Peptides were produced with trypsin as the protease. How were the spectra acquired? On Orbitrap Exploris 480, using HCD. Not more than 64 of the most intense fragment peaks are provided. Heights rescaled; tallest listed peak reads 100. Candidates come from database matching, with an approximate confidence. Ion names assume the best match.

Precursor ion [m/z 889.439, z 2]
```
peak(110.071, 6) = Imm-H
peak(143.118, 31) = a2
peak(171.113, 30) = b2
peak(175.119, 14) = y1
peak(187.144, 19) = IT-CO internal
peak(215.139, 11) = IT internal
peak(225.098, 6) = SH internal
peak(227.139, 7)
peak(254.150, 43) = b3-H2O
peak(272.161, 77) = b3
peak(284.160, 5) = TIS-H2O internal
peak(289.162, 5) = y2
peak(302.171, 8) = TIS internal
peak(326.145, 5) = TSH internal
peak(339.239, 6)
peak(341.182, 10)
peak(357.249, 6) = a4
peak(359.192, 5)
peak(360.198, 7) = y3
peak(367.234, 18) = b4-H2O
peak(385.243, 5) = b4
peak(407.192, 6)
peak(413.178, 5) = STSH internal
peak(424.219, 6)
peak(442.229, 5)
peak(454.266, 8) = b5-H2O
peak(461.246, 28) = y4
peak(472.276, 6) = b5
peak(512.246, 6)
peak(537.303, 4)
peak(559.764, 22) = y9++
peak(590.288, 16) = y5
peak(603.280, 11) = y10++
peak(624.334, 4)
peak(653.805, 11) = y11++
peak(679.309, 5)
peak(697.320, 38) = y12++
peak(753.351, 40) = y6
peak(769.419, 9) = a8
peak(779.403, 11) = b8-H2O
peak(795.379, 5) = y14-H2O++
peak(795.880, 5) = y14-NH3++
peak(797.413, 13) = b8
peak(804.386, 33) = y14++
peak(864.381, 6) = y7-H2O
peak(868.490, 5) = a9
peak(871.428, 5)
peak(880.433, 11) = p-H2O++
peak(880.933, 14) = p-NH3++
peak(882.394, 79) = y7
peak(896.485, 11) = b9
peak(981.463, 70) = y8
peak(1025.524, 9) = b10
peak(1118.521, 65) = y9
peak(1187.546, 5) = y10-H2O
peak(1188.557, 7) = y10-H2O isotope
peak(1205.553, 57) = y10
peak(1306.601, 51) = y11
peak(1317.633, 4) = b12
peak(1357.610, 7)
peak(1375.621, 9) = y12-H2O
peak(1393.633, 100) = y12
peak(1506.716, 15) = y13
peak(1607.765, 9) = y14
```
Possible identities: {"GITISTSHVEYETANR": 0.99}
Modifications: none; Monoisotopic mass: 1776.8642 Da; Intensity explained: 93%; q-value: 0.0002; Precursor neutral mass: 1776.863 Da; Order not shown by the fragments: G1-I2